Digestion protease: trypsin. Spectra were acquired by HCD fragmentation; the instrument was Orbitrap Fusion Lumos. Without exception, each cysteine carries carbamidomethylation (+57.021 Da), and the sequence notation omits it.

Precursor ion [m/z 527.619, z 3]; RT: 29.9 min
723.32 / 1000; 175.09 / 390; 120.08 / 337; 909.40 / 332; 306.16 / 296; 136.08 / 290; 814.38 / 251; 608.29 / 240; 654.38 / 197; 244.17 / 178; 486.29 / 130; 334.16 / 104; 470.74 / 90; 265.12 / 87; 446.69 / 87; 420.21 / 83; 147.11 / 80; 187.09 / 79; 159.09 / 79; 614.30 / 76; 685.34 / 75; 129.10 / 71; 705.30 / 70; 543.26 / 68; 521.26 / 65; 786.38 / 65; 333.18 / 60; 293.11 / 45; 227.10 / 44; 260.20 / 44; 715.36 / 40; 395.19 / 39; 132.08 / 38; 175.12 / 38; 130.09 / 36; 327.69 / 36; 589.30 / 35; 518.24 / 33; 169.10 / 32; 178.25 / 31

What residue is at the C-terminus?
Lysine (K).

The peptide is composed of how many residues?
16 residues in total.

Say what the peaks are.
y1 +K 147.11
y2 +I 260.20
y4 +PE 486.29
y6 +PA 654.38
y6^2 327.69
b6 543.26
b7 +A 614.30
b8 +A 685.34
b9 +E 814.38
y1-H2O 129.10
y1-NH3 130.09
a9 786.38

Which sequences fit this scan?
RGSGQGAAEIPAPEIK
P(correct): 99%
Alternative assignments: none found

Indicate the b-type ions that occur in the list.
b6, b7, b8 and b9.

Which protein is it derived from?
Acetyl-CoA carboxylase, biotin carboxyl carrier protein (Moth_1525, Q2RIA5), residues 528 to 543; it is shared, with other genes numbering 1.

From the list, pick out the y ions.
y1, y2, y4 and y6.